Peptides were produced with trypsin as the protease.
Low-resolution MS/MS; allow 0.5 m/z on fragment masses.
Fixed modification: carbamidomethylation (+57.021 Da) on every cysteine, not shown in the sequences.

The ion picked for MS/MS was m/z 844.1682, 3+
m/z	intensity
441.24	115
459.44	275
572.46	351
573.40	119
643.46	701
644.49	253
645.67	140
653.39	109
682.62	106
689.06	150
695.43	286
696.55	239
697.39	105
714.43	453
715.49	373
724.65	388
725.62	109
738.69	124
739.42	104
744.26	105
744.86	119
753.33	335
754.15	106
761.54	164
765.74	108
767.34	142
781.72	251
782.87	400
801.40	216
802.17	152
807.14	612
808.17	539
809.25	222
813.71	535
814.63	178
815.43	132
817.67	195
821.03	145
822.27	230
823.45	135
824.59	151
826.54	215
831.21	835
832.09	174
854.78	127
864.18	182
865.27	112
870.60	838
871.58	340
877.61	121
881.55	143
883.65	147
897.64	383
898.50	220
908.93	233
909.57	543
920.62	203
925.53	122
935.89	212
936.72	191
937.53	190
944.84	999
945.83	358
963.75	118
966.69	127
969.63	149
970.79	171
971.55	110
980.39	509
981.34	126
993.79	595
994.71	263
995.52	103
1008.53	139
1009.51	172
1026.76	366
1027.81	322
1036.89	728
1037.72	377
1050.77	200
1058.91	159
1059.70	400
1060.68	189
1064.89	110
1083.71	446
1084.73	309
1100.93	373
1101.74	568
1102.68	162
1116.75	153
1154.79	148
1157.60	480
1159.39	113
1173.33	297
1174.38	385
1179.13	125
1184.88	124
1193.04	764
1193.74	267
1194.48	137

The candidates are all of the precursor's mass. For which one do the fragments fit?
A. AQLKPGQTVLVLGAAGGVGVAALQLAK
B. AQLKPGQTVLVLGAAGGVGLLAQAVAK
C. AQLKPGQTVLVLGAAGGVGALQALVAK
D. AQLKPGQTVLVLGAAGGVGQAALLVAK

Answer A: AQLKPGQTVLVLGAAGGVGVAALQLAK.

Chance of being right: 99%
Peak annotations: 944.84 b21^2, 870.60 y9, 831.21 b18^2, 1193.04 b26^2, 1036.89 b23^2, 643.46 y6, 813.71 y8, 980.39 b22^2, 714.43 y7, 1083.71 y12, 724.65 b15^2, 1100.93 b24^2, 1026.76 y11, 572.46 y5, 871.58 y9+i, 753.33 b16^2, 1084.73 y12+i, 459.44 y4, 644.49 y6+i, 781.72 b17^2, 814.63 y8+i, 824.59 b8, 689.06 b14^2, 969.63 y10, 1154.79 y13, 573.40 y5+i, 441.24 b4 or y4-H2O, 653.39 b13^2